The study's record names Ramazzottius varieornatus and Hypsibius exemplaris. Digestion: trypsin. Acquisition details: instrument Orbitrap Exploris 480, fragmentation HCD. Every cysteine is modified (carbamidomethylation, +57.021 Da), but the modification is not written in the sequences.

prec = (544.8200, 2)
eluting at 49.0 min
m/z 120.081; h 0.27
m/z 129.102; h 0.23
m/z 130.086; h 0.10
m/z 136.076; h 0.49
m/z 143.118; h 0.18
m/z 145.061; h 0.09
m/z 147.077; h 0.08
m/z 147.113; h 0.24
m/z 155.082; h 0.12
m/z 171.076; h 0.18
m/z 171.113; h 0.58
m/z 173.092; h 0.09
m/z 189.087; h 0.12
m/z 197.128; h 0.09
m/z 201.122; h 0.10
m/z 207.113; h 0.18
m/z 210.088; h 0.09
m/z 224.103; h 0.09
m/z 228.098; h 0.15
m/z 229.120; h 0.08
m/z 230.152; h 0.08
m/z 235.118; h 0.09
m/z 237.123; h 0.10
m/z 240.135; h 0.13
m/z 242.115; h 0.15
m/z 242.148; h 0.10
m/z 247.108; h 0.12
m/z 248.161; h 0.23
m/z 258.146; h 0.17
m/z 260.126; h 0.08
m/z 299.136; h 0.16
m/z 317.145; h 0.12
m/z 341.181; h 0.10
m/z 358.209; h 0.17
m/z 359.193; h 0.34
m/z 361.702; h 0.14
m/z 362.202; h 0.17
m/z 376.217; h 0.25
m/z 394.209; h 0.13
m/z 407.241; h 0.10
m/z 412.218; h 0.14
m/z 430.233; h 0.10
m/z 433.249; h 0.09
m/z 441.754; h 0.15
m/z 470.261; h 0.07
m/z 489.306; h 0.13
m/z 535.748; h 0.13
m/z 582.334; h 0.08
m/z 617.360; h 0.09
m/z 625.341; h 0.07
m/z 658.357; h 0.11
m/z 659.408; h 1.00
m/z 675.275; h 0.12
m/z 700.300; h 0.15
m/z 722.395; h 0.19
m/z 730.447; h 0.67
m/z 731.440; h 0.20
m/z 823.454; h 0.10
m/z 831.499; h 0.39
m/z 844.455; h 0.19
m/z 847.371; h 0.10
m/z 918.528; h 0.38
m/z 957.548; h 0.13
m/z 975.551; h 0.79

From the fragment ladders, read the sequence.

For precursor m/z 544.8200 and charge 2+: neutral mass 1087.625 Da.

The y ladder begins at 19.018 (water plus a proton) and is read from the C-terminus:
y1 147.113: +128.095 = K
y2 248.161: +101.048 = T
y3 376.217: +128.056 = Q
y4 489.306: +113.089 = L/I
y6 659.408: +170.102 = a gap, perhaps A + V, or G + L/I
y7 730.447: +71.039 = A
y8 831.499: +101.052 = T
y9 918.528: +87.029 = S
y10 975.551: +57.023 = G
Whole peptide (MH+) minus the last y ion: 113.08 = L/I

We read the b series from the N-terminus, starting from a proton (1.007):
b2 171.113: +170.106 = a gap, perhaps A + V, or G + L/I
b3 258.146: +87.033 = S
b4 359.193: +101.047 = T
b5 430.233: +71.040 = A

From these steps alone: LGSTA<gap 170.102>LQTK. L stands for leucine or isoleucine, which have the same mass.

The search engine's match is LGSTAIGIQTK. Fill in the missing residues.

IG accounts for the 170.102 gap (calc. 170.106).
The peptide's calculated mass is 1087.624 Da.

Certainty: 99%
Annotated peaks:
ion	m/z
y1-H2O	129.10
y1-NH3	130.09
a2	143.12
internal GS	145.06
y1	147.11
internal TA-H2O	155.08
internal ST-H2O	171.08
b2	171.11
internal TA	173.09
internal ST	189.09
a3	230.15
b3-H2O	240.14
internal STA-H2O	242.12
internal IQ	242.15
y2	248.16
b3	258.15
internal STA	260.13
internal GSTA	317.15
b4-H2O	341.18
y3-H2O	358.21
b4	359.19
y3	376.22
y8-H2O^2	407.24
b5-H2O	412.22
b5	430.23
y4	489.31
b7-H2O	582.33
y6	659.41
y7	730.45
y8	831.50
y9	918.53
y10-H2O	957.55
y10	975.55